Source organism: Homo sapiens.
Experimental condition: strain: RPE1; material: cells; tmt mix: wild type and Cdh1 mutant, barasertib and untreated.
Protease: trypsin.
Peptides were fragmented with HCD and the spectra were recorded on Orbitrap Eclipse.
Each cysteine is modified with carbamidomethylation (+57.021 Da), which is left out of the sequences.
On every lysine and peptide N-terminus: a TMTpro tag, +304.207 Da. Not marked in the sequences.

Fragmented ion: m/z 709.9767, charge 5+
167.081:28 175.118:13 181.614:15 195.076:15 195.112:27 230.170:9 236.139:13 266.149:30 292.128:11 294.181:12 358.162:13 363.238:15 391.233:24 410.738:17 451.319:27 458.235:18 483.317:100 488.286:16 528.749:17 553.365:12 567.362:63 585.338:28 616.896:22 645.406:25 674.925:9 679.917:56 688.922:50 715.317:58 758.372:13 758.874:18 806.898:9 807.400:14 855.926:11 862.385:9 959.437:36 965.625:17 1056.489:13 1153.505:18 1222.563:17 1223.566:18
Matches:
#1 KLDPAVGSPPAPPPPPVPS[Phospho]PPFPCPADR (confidence 99%)
Mods: phosphorylation on S19 | Error: +0.9 ppm | Explained intensity: 79% | Bonds covered: 11 of 27 | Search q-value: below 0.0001 | From protein: NHS-like protein 1 (NHSL1, Q5SYE7) | Position in protein: 923-950
Annotation:
y1: 175.118
internal-PP: 195.112
internal-PPA: 266.149
internal-PPV: 294.181
y6(2+): 358.162
internal-PPPV: 391.233
y4: 458.235
b3(2+): 483.317
internal-PPPPV: 488.286
y9(2+): 528.749
b5(2+): 567.362
internal-PPPPPV: 585.338
b6(2+): 616.896
b7(2+): 645.406
b8-H2O(2+): 679.917
b8(2+): 688.922
y6: 715.317
y14-H3PO4(2+): 758.372
y14-H3PO4(2+) isotope: 758.874
y15-H3PO4(2+): 806.898
y15-H3PO4(2+) isotope: 807.400
y7: 862.385
y8: 959.437
b3: 965.625
y9: 1056.489
y11-H3PO4: 1222.563
y11-H3PO4 isotope: 1223.566